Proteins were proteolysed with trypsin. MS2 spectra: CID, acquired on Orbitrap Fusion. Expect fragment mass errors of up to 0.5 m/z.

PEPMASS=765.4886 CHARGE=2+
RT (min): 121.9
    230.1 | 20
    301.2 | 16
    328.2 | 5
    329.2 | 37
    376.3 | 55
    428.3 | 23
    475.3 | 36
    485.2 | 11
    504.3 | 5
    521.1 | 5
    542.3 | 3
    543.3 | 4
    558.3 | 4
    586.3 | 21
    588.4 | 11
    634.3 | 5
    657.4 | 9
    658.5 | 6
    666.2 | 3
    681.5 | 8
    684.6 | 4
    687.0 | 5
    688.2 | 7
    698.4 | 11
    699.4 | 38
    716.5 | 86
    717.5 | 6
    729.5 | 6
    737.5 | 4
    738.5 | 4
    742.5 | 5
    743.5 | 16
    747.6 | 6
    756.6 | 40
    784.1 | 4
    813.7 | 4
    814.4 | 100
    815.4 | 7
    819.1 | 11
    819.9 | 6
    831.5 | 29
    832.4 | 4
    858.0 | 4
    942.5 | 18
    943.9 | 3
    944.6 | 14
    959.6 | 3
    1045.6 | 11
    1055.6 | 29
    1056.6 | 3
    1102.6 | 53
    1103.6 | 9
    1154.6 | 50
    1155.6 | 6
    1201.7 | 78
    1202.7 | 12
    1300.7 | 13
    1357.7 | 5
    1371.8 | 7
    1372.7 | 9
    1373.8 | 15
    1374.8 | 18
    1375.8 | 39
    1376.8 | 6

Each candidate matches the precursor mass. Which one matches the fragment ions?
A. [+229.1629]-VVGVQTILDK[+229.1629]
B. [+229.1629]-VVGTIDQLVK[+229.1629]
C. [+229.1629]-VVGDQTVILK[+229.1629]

B. The matched b and y ions number 10 for A, 18 for B and 8 for C.

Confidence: confident, 99%
Peaks accounted for: a1 (301.2), b1 (329.2), y1 (376.3), b2 (428.3), y2 (475.3), b3 (485.2), a4 (558.3), b4 (586.3), y3 (588.4), b5-18 (681.5), y4-18 (698.4), b5 (699.4), y4 (716.5), y4+i (717.5), precursor-18(2+) (756.6), b6 (814.4), b6+i (815.4), y5 (831.5), y5+i (832.4), b7 (942.5), y6 (944.6), y7 (1045.6), b8 (1055.6), b8+i (1056.6), y8 (1102.6), y8+i (1103.6), b9 (1154.6), b9+i (1155.6), y9 (1201.7), y9+i (1202.7)